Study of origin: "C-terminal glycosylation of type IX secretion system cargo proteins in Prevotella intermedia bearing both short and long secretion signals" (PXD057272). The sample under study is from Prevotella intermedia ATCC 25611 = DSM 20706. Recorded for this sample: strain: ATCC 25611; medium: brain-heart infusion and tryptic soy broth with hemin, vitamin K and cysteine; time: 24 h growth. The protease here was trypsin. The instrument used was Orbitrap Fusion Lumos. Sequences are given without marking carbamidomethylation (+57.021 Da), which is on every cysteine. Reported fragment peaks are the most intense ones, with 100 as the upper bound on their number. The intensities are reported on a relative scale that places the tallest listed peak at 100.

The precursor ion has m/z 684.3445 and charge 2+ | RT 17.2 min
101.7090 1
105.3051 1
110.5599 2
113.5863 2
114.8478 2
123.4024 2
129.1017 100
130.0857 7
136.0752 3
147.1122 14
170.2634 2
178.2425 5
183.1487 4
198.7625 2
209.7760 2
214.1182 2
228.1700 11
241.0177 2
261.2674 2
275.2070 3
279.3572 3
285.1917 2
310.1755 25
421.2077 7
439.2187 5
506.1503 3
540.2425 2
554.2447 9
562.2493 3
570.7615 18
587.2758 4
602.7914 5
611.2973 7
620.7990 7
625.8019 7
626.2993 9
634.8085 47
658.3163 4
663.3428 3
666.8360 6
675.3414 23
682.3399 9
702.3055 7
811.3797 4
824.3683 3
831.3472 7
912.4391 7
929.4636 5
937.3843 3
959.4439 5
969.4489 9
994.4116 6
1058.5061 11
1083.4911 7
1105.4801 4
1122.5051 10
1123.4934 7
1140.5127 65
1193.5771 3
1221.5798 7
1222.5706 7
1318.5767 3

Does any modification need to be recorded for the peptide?
Negative.

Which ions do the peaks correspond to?
y1 147.1122; y2 310.1755; y3 439.2187; y4 554.2447; y5 682.3399; y6 811.3797; y7 912.4391; y8 969.4489; y9 1083.4911; y10 1140.5127; y10++ 570.7615; y11++ 634.8085; b2 228.1700; b3 285.1917; b9 929.4636; b10 1058.5061; b11 1221.5798; b11++ 611.2973; y1-H2O 129.1017; y1-NH3 130.0857; y3-H2O 421.2077; y10-H2O 1122.5051; y10-NH3 1123.4934; y10-NH3++ 562.2493; y11-H2O++ 625.8019; y11-NH3++ 626.2993; a11 1193.5771; parent-H2O++ 675.3414; imm. Y 136.0752

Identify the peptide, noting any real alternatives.
VKGNGTEKDEYK 0.99

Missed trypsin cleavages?
Yes, 2; the enzyme did not cut after K2 and K8.

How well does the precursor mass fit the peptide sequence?
A theoretical m/z of 684.3437 puts the error at +1.2 ppm.